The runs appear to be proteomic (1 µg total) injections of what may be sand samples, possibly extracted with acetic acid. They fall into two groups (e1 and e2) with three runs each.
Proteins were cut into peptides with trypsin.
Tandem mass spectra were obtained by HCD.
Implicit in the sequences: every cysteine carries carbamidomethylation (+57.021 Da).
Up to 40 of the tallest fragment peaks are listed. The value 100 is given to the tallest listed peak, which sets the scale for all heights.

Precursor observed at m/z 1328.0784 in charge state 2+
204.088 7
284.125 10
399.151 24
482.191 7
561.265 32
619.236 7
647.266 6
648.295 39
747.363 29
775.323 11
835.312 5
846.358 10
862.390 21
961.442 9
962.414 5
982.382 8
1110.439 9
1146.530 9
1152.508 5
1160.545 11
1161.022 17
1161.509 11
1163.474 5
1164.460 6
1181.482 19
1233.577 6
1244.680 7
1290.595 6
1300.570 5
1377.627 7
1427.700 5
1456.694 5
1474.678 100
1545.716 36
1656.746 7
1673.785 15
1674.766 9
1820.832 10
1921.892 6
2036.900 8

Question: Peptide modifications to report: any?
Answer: Negative.

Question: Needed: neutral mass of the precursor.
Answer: Neutral mass: 2654.142 Da; formula: (m/z − 1.00728) × 2.

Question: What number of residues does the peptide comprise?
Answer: The peptide has 26 residues.

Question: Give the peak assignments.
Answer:
561.265,y5
648.295,y6
747.363,y7
862.390,y8
1146.530,y11
1233.577,y12
1290.595,y13
1377.627,y14
1474.678,y15
1545.716,y16
1673.785,y17
1820.832,y18
1921.892,y19
2036.900,y20
619.236,b6
835.312,b8
982.382,b9
1110.439,b10
1181.482,b11
1656.746,y17-NH3
1163.474,b11-H2O
1164.460,b11-NH3
284.125,PGE internal
399.151,DPGE internal
647.266,PGEDTF internal

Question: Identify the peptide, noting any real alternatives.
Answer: GYDPGEDTFQAPSGSGQVDVSPSSDR - 99%

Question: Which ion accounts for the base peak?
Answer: Ion y15 is the peak at m/z 1474.678: the last 15 residues (PSGSGQVDVSPSSDR), charge 1+.

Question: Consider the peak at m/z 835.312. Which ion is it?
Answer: The ion b8 gives the peak at m/z 835.312; it corresponds to the first 8 residues (GYDPGEDT), charge 1+.